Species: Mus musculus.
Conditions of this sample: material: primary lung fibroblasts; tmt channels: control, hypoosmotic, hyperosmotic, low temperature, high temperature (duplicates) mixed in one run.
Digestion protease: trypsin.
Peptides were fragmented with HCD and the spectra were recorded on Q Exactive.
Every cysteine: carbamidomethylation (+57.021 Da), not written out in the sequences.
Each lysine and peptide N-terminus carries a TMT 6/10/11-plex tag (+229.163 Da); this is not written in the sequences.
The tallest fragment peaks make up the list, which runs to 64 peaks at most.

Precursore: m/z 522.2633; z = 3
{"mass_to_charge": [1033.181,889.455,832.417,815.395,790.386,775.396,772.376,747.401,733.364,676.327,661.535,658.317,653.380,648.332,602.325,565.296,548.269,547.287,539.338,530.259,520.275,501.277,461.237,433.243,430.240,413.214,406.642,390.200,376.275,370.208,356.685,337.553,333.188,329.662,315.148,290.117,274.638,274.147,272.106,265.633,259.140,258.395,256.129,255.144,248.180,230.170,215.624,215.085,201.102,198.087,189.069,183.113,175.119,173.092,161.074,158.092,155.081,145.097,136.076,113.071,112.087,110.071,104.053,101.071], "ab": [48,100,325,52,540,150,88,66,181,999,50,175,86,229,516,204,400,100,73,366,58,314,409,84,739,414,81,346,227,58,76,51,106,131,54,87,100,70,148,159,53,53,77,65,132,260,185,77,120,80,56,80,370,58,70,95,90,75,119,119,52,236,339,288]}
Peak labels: [(101.071, "imm Q"), (104.053, "imm M"), (112.087, "imm R-NH3"), (145.097, "int. TA-CO"), (155.081, "int. PG"), (158.092, "y1-NH3"), (161.074, "int. GM-CO"), (173.092, "int. TA"), (175.119, "y1"), (189.069, "int. GM"), (215.624, "y4^2"), (230.170, "intact tag"), (256.129, "int. PGT"), (259.140, "y2-NH3"), (272.106, "int. GMT-H2O"), (290.117, "int. GMT"), (333.188, "y3"), (390.200, "b1"), (413.214, "y4-NH3"), (430.240, "y4"), (433.243, "a2"), (461.237, "b2"), (501.277, "y5"), (520.275, "a3"), (530.259, "b3-H2O"), (548.269, "b3"), (602.325, "y6"), (648.332, "a4"), (658.317, "b4-H2O"), (676.327, "b4"), (733.364, "y7"), (747.401, "a5"), (772.376, "y8-H2O"), (775.396, "b5"), (790.386, "y8"), (815.395, "b6-NH3"), (832.417, "b6"), (889.455, "y9")]
Candidate sequences: {"CASQVGMTAPGTR": 0.99}
PTMs: only the fixed ones; Molecular formula: C60[13C]4H110N19[15N]O21S2; Theoretical neutral mass: 1563.7700 Da; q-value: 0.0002; From protein: Calponin-2 (Cnn2, Q08093); Protein positions: 215-227; Observed mass: 1563.768 Da; Residues the ladder does not order: G11-T12